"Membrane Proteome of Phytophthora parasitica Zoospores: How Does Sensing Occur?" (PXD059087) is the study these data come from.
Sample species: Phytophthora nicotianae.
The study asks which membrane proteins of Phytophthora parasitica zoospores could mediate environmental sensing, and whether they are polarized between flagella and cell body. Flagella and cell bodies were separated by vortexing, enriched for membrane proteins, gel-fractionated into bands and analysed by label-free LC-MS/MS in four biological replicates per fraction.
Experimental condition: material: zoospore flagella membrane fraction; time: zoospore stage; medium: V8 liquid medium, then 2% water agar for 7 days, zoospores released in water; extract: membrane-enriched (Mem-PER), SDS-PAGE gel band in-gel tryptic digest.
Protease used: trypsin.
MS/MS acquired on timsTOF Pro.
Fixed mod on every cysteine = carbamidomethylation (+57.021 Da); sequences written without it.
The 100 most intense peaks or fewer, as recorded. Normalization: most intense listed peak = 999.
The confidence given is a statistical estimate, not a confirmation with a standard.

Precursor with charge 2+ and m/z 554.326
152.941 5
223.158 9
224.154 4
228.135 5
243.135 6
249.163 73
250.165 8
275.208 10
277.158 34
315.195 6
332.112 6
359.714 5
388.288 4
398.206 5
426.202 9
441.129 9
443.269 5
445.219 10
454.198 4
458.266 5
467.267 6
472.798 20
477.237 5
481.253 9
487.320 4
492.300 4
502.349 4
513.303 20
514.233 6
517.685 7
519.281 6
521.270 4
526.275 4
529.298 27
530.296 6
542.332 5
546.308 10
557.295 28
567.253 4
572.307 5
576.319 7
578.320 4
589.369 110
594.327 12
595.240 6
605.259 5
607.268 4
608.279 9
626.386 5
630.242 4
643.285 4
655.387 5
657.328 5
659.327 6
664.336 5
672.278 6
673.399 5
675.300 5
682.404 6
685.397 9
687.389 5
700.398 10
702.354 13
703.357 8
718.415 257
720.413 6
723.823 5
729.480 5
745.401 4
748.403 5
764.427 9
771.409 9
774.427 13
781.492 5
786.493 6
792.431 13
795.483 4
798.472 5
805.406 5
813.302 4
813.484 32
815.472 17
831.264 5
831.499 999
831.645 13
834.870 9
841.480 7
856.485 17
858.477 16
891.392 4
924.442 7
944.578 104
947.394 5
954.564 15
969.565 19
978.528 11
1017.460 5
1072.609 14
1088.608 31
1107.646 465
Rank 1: YILESLGGKK [0.99]
Theoretical neutral mass: 1106.6336 Da
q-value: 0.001
Measured neutral mass: 1106.637 Da
Fragment ions:
* 275.208 = y2
* 589.369 = y6
* 718.415 = y7
* 359.714 = y7^2
* 831.499 = y8
* 944.578 = y9
* 472.798 = y9^2
* 277.158 = b2
* 519.281 = b4
* 700.398 = y7-H2O
* 813.484 = y8-H2O
* 249.163 = a2
* 1107.646 = precursor
* 228.135 = int LGG
* 243.135 = int LE
* 250.165 = a2 M+1
Likely interfering peptide: HLETLPTPAK/2 at m/z 553.82, with y5 513.303, b5 594.327, b7 792.431, y8 856.485, y9 969.565